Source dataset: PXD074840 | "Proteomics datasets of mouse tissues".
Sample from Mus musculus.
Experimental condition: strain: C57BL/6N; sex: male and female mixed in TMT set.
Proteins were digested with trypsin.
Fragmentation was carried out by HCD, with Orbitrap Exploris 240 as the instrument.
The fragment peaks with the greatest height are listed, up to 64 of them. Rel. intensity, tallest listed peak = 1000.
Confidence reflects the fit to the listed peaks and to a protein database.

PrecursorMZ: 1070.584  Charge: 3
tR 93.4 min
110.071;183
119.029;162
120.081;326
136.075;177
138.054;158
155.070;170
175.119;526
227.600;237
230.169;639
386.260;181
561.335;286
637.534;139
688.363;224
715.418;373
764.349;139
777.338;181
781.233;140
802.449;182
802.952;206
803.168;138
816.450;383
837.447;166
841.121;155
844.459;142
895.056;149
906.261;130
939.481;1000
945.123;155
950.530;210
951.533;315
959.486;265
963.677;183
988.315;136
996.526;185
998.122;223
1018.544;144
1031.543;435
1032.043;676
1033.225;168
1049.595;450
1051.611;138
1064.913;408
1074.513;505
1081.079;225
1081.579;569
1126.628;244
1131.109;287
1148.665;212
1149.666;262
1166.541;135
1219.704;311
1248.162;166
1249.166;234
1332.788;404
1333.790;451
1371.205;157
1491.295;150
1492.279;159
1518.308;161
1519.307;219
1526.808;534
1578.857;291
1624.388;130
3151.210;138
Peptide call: IK[+229.1629]EDEDDK[+229.1629]TVMDLAVVLFETATLR
Confidence: 99%
Mods: a TMT 6/10/11-plex tag on K2 and a TMT 6/10/11-plex tag on K8; Molecular formula: C136[13C]8H239N31[15N]2O46S; Intensity explained: 58%; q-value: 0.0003; Source protein: Endoplasmin (Hsp90b1, P08113); Order not fixed by the main ion series: I1-D4, K8-V10, M11-D12, F18-E19, T20-L23
Peak identities:
110.071;183 n/a
119.029;162 n/a
120.081;326 Imm-F
136.075;177 n/a
138.054;158 n/a
155.070;170 n/a
175.119;526 y1
227.600;237 n/a
230.169;639 tag ion
386.260;181 n/a
561.335;286 y5
637.534;139 n/a
688.363;224 n/a
715.418;373 b4
764.349;139 n/a
777.338;181 n/a
781.233;140 n/a
802.449;182 n/a
802.952;206 n/a
803.168;138 n/a
816.450;383 b10²⁺
837.447;166 y7
841.121;155 n/a
844.459;142 b5
895.056;149 n/a
906.261;130 n/a
939.481;1000 b12²⁺
945.123;155 n/a
950.530;210 y8
951.533;315 n/a
959.486;265 b6
963.677;183 n/a
988.315;136 n/a
996.526;185 n/a
998.122;223 n/a
1018.544;144 n/a
1031.543;435 b14²⁺
1032.043;676 b14²⁺ iso1
1033.225;168 n/a
1049.595;450 y9
1051.611;138 n/a
1064.913;408 p-NH3³⁺
1074.513;505 b7
1081.079;225 b15²⁺
1081.579;569 b15²⁺ iso1
1126.628;244 n/a
1131.109;287 n/a
1148.665;212 y10
1149.666;262 y10 iso1
1166.541;135 n/a
1219.704;311 y11
1248.162;166 y20²⁺
1249.166;234 n/a
1332.788;404 y12
1333.790;451 y12 iso1
1371.205;157 n/a
1491.295;150 n/a
1492.279;159 n/a
1518.308;161 b23²⁺
1519.307;219 n/a
1526.808;534 n/a
1578.857;291 y14
1624.388;130 n/a
3151.210;138 n/a